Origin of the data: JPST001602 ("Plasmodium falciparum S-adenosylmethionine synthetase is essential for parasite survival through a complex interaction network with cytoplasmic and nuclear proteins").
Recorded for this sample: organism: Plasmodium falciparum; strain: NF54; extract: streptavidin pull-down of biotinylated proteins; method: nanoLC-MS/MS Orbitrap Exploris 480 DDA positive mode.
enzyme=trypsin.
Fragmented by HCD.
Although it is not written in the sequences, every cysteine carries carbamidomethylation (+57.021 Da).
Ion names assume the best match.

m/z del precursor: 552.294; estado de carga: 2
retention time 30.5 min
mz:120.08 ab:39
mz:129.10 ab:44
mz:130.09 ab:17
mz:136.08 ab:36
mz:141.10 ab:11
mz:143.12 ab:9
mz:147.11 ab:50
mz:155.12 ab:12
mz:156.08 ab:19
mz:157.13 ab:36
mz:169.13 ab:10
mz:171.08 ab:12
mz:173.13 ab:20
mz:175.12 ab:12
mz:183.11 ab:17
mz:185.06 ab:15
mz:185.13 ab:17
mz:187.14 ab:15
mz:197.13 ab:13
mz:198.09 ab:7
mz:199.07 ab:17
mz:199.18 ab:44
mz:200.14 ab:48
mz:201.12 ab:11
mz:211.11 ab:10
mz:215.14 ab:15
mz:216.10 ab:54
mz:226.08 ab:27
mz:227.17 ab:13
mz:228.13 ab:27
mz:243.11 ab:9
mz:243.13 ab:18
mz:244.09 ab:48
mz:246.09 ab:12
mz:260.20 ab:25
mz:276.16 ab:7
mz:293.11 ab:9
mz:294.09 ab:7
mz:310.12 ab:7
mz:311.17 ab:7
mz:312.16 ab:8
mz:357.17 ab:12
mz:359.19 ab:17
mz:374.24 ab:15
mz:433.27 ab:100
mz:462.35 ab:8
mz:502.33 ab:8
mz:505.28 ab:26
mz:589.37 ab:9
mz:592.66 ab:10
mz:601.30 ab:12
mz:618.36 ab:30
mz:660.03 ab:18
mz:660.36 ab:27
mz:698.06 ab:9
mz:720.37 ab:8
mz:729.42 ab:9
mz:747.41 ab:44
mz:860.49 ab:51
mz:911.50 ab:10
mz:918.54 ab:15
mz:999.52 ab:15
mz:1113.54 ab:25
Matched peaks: y1-18 at 129.10, y1-17 at 130.09, y1 at 147.11, a2 at 216.10, b2-18 at 226.08, b2 at 244.09, y2 at 260.20, b3 at 357.17, y3 at 374.24, y4 at 505.28, y5 at 618.36, y6 at 747.41, y7 at 860.49
Interpretation: NELELMNIK, firm
Modifications: none
Chemical formula: C47H82N12O16S
Calculated mass: 1102.5692 Da
Order not fixed by the main ion series: N1-E2